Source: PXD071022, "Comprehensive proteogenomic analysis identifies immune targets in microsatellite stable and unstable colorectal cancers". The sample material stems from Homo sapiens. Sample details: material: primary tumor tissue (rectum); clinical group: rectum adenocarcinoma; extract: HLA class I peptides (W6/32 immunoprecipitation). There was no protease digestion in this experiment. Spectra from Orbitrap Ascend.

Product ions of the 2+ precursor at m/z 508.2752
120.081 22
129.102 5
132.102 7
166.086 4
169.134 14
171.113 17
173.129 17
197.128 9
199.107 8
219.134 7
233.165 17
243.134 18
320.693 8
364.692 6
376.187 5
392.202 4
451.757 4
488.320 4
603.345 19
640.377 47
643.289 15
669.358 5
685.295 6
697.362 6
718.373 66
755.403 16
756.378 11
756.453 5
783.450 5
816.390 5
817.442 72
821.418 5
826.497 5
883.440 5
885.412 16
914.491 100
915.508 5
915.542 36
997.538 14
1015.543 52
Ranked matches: {"TPVDDRISL": 0.99}
Calculated mass: 1014.5346 Da | Mass error: +1.3 ppm | Cleavages seen: 7 of 8 | Source protein: Probable ATP-dependent RNA helicase DDX20 (DDX20, Q9UHI6) | Order not fixed by the main ion series: R6-I7
Explained peaks:
y1: 132.102
PV-CO internal: 169.134
a2: 171.113
PV internal: 197.128
b2: 199.107
y2: 219.134
y4: 488.320
y5: 603.345
y6: 718.373
y7: 817.442
y8: 914.491
precursor: 1015.543